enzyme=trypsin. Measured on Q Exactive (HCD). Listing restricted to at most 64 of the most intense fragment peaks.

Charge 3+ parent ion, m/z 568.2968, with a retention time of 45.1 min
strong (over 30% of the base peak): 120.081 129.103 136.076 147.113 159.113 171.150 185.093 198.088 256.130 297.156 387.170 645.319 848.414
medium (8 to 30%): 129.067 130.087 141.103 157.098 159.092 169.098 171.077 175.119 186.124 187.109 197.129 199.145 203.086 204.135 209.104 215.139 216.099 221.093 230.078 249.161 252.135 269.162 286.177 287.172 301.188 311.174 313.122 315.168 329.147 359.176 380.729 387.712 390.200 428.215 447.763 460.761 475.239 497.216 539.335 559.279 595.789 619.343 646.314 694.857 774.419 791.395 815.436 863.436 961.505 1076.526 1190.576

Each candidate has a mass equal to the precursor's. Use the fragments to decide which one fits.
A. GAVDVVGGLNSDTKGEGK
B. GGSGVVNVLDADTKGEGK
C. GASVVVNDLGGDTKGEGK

C
Matched b and y fragment ions: 5 for A, 4 for B and 15 for C.

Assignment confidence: high
Annotation:
147.113: y1
204.135: y2
390.200: y4
619.343: y6
791.395: y8
848.414: y9
961.505: y10
1076.526: y11
1190.576: y12
595.789: y12^2
645.319: y13^2
694.857: y14^2
129.067: b2
216.099: b3
315.168: b4
129.103: y1-H2O
130.087: y1-NH3
186.124: y2-H2O
187.109: y2-NH3
359.176: y7-NH3^2
198.088: b3-H2O
297.156: b4-H2O
287.172: a4
230.078: int. GGD
286.177: int. SVV
329.147: int. VND
428.215: int. VVND